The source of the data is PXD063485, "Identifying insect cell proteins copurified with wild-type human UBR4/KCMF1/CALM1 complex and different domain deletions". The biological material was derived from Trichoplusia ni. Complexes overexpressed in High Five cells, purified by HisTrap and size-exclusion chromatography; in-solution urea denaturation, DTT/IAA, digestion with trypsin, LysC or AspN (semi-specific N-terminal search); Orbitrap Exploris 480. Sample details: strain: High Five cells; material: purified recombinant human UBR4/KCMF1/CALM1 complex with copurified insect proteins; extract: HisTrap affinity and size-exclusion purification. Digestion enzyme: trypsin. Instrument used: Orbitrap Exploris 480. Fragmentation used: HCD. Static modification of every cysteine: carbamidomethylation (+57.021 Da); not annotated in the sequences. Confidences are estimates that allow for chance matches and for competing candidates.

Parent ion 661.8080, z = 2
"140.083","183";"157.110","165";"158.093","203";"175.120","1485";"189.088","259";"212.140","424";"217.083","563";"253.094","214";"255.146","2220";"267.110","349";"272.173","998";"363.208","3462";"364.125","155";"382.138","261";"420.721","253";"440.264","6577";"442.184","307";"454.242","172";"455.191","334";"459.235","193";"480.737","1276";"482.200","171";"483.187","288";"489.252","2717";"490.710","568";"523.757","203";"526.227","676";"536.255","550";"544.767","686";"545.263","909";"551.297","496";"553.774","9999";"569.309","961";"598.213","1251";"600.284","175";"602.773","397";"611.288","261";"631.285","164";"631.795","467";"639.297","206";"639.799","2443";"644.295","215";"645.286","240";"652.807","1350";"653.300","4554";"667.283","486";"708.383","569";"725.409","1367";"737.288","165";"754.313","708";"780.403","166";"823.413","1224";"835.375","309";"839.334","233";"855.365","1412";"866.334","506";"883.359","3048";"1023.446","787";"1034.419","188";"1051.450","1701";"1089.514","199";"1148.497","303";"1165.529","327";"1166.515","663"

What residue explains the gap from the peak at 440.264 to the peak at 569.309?
The spacing comes out at 129.045. That corresponds to glutamate (E), residue mass 129.043.

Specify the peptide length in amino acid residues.
11 residues long.

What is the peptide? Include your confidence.
* TDEHDREPAPR: 99%

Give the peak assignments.
553.774 is y9++, 440.264 is y4+, 653.300 is p-NH3++, 363.208 is y6++, 883.359 is b7+, 489.252 is y8++, 255.146 is y2-NH3+, 1051.450 is b9+, 175.120 is y1+, 855.365 is a7+, 725.409 is y6+, 652.807 is p-H2O++, 480.737 is y8-NH3++, 598.213 is b5+, 823.413 is y7-NH3+, 272.173 is y2+, 569.309 is y5+, 545.263 is y9-NH3++, 754.313 is b6+, 544.767 is y9-H2O++, 526.227 is b9++, 708.383 is y6-NH3+, 490.710 is b8++, 217.083 is b2+, 866.334 is b7-NH3+, 551.297 is y5-H2O+, 602.773 is y10-NH3++, 267.110 is int(EH), 455.191 is a4+, 442.184 is b7++, 1148.497 is b10+, 483.187 is b4+, 382.138 is int(DEH), 611.288 is y10++, 189.088 is a2+, 420.721 is y7++, 253.094 is int(HD), 158.093 is y1-NH3+, 1089.514 is y9-NH3+, 1034.419 is b9-NH3+, 454.242 is int(REPA), 482.200 is b8-NH3++, 157.110 is y1-H2O+, 737.288 is b6-NH3+, 364.125 is int(DEH-H2O)

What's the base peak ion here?
m/z 553.774 = y9++; the last 9 residues (EHDREPAPR), charge 2+.

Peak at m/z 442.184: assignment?
The ion observed at m/z 442.184 is b7++. It represents the first 7 residues (TDEHDRE), charge 2+.

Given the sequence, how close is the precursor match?
The error is +0.3 ppm, given a calculated m/z of 661.8078.